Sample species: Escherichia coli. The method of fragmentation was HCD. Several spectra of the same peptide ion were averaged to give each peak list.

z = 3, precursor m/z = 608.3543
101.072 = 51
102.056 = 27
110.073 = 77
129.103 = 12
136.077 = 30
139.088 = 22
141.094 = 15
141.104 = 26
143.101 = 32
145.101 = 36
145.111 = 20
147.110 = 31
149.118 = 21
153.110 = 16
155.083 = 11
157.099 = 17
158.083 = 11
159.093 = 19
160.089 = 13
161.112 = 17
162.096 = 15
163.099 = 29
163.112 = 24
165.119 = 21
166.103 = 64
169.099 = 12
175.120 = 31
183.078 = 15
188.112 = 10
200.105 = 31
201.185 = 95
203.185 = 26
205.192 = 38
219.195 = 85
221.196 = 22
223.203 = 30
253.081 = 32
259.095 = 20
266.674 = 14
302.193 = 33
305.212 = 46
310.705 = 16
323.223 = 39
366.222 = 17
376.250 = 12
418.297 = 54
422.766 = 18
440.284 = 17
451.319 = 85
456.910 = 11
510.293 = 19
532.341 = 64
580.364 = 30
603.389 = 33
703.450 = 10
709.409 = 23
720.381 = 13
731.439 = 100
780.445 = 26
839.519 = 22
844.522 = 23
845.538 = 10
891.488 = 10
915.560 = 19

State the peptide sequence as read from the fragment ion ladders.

The precursor at m/z 608.3543, charge 3+, has a neutral mass of 1822.041 Da.

The y ions, taken from the C-terminus, build up from water plus a proton (19.018):
y1 451.319: +432.301 = K(+304.21)
y2 580.364: +129.045 = E
y3 709.409: +129.045 = E
y4 780.445: +71.036 = A
Gap from the last y ion to MH+: 1042.60 = residues not identified by this step

Beginning at a proton (1.007), read the b ions from the N-terminus:
b1 418.297: +417.290 = L/I with the terminal +304.21
b2 532.341: +114.044 = N
b4 731.439: +199.098 = a gap that could be A + Q
b5 844.522: +113.083 = L/I
b6 915.560: +71.038 = A

Between the cleavages of b 915.560 and y 780.445, by the precursor mass: 128.05 = Q

Putting the steps together: [iTRAQ8plex]-LN{199.098}LAQAEEK[iTRAQ8plex]. This is not a full sequence. Mass does not tell L from I, so L stands for either.

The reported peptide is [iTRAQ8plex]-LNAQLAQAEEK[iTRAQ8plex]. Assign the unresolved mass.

AQ accounts for the 199.098 gap (calc. 199.096).
Peptide mass: 1822.041 Da (calculated).

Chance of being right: 0.99
Assignments:
b4 731.439
y1 451.319
b2 532.341
b1 418.297
imm(Q) 101.072
whole tag 305.212
y2 580.364
imm(E) 102.056
y4 780.445
y3 709.409
b5 844.522
b6 915.560
a4 703.450
b5 isotope 845.538